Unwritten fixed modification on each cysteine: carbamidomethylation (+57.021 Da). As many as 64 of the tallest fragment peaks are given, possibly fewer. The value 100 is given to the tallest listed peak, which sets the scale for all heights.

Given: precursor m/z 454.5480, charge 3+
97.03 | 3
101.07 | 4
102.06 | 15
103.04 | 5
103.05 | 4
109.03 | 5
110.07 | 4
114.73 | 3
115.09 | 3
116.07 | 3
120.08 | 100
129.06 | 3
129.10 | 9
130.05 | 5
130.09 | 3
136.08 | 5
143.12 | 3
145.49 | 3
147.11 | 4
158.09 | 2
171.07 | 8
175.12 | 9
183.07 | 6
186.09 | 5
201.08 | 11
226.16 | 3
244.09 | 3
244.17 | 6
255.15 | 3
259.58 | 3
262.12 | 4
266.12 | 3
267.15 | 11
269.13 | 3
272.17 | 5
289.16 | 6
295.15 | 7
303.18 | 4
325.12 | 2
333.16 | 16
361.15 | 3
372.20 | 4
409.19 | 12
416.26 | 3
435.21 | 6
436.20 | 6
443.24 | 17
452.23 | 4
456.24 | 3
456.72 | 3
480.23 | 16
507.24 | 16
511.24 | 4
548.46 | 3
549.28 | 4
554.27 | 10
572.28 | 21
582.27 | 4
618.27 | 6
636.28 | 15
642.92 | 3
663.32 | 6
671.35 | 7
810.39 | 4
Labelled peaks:
175.12 y1
289.16 y2
436.20 y3
507.24 y4
636.28 y5
295.15 b2
409.19 b3
480.23 b4
158.09 y1-NH3
372.20 y3-CH4SO
443.24 y4-CH4SO
572.28 y5-CH4SO
618.27 y5-H2O
671.35 y6-CH4SO
267.15 a2
452.23 a4
186.09 int(NA)
262.12 int(FN)
333.16 int(FNA)
102.06 immonium E
120.08 immonium F
Match: FFNAFVEAM(ox)NR - 0.99
Error: -0.9 ppm
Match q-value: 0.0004
Stretches of unproven order: F5-V6

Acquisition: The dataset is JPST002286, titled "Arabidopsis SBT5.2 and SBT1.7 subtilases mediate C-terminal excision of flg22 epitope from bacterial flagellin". Experimental condition: organism: Arabidopsis thaliana; strain: Columbia; material: submerged culture medium; genotype: wild type; medium: B5 liquid medium with 1% sucrose; extract: Lys-C/trypsin digest. The protein sample was treated with trypsin for digestion. Spectra were recorded on Q Exactive using HCD fragmentation.